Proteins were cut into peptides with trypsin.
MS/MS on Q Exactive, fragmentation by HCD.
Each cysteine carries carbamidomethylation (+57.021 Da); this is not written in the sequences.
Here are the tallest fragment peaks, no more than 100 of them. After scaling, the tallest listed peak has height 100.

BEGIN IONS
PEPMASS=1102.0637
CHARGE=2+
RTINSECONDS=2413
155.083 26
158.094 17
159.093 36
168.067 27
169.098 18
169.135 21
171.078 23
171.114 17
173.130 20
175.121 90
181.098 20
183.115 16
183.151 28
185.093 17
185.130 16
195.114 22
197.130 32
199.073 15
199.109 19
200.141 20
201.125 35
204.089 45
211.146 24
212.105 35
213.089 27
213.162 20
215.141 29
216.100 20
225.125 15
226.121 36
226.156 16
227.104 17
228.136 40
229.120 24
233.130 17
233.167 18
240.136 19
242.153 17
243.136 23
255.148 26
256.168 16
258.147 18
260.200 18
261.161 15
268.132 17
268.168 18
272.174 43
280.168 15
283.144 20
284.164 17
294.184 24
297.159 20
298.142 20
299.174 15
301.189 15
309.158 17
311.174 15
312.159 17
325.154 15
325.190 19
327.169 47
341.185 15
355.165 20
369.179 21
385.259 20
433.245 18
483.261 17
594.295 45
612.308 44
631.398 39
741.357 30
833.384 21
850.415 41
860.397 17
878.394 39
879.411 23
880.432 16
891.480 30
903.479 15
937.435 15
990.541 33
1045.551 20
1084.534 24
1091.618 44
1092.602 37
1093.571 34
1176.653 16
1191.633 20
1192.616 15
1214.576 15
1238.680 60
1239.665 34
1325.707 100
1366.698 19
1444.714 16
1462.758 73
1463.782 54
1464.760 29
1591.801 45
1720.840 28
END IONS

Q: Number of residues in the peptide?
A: Residue count: 19.

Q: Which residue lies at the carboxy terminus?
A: R, arginine.

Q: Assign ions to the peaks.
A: 175.12: y(1) | 272.17: y(2) | 385.26: y(3) | 631.40: y(5) | 891.48: y(7) | 990.54: y(8) | 1238.68: y(10) | 1325.71: y(11) | 1462.76: y(12) | 1591.80: y(13) | 1720.84: y(14) | 199.07: b(2) | 355.17: b(4) | 483.26: b(5) | 612.31: b(6) | 741.36: b(7) | 860.40: b(15) 2+ | 158.09: y(1)-NH3 | 255.15: y(2)-NH3 | 594.30: b(6)-H2O | 171.08: a(2) | 327.17: a(4)

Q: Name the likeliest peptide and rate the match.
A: [Gln->pyro-Glu]-QSGVKEEHSFTVMEFVLPR (confidence 99%)

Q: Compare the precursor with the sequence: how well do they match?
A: We calculate m/z 1102.0462, so the error is +15.8 ppm.

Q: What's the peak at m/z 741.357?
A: m/z 741.357 is b(7): the first 7 residues (QSGVKEE), charge 1+.

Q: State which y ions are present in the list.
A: y1, y2, y3, y5, y7, y8, y10, y11, y12, y13 and y14.